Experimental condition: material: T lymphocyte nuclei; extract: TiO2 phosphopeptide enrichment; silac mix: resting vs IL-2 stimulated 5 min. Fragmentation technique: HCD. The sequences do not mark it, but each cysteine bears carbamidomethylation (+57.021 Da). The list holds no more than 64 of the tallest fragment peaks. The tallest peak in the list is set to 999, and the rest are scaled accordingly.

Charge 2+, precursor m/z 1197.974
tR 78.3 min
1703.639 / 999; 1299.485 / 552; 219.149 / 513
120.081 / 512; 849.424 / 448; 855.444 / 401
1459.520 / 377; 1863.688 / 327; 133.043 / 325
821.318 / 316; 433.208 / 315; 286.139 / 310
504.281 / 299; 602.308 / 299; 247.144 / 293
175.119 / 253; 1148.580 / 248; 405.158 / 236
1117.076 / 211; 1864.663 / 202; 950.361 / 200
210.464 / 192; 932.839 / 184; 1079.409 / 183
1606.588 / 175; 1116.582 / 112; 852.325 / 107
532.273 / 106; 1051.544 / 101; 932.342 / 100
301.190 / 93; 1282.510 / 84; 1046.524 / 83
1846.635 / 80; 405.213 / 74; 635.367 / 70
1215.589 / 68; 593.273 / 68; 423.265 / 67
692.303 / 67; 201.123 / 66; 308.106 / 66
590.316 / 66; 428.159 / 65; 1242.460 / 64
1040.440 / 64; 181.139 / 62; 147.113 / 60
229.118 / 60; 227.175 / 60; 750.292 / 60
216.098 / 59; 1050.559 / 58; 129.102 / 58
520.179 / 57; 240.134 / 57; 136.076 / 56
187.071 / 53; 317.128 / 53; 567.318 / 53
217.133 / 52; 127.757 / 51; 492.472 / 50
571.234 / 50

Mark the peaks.
y14 1703.639, y11 1299.485, a2 219.149, imm. F 120.081, y12 1459.520, y15 1863.688, imm. C(cam) 133.043, y7 821.318, b4 433.208, int VEG 286.139, a5 504.281, b2 247.144, int CPF 405.158, y8 950.361, y15^2 13C 932.839, y9 1079.409, y13 1606.588, y14^2 852.325, b5 532.273, y15^2 932.342, y15-NH3 1846.635, a4 405.213, b6 692.303, int VE-CO 201.123, int FC 308.106, y10 1242.460, int VE 229.118, y6 750.292, imm. Y 136.076, int EG 187.071, int GVC 317.128

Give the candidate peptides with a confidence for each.
FVEGVCPFCGYEEARGDQCD (prob. 99%)

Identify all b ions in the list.
b2, b4, b5 and b6.

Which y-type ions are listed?
y6, y7, y8, y9, y10, y11, y12, y13, y14 and y15.